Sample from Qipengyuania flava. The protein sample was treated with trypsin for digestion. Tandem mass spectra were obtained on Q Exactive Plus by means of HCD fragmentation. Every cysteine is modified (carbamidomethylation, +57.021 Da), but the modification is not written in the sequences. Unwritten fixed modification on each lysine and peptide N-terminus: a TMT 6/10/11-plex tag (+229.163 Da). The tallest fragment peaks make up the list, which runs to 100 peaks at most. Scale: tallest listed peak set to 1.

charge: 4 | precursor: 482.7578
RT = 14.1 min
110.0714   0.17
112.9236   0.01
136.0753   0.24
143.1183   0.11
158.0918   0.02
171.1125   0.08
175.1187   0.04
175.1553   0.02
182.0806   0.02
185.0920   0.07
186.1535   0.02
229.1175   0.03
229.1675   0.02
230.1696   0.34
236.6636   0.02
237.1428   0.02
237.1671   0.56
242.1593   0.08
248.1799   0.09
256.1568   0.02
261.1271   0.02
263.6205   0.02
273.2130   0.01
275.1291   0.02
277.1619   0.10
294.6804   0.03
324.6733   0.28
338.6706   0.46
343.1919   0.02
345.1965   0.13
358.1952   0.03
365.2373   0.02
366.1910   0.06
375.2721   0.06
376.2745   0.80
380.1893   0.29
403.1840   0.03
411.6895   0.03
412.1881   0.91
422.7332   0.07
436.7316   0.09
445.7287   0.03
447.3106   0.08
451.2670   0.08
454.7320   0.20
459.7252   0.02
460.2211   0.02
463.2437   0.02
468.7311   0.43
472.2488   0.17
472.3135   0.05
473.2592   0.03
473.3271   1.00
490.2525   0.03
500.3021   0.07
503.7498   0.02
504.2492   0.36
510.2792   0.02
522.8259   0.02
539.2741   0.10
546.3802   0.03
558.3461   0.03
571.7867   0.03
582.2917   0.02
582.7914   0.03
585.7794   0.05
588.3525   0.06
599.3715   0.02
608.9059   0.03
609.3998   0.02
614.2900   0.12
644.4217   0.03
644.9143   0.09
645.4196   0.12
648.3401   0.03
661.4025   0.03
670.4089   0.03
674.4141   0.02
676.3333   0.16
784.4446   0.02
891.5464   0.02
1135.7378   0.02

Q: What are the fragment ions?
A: 376.27 is y1+, 473.33 is y2+, 237.17 is y2++, 588.35 is y3+, 294.68 is y3++, 345.20 is b1+, 539.27 is b3+, 676.33 is b4+, 338.67 is b4++, 412.19 is b5++, 275.13 is b5+++, 468.73 is b6++, 504.25 is b7++, 585.78 is b8++, 614.29 is b9++, 403.18 is b5-H2O++, 459.73 is b6-H2O++, 648.34 is a4+, 143.12 is internal-GI-CO, 171.11 is internal-GI, 229.12 is internal-ID, 261.13 is internal-M[+15.9949]L, 110.07 is imm(H), 136.08 is imm(Y), 230.17 is tag ion

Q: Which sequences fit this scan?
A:
  DHGHM[+15.9949]LAYGIDPK	near certain, 99%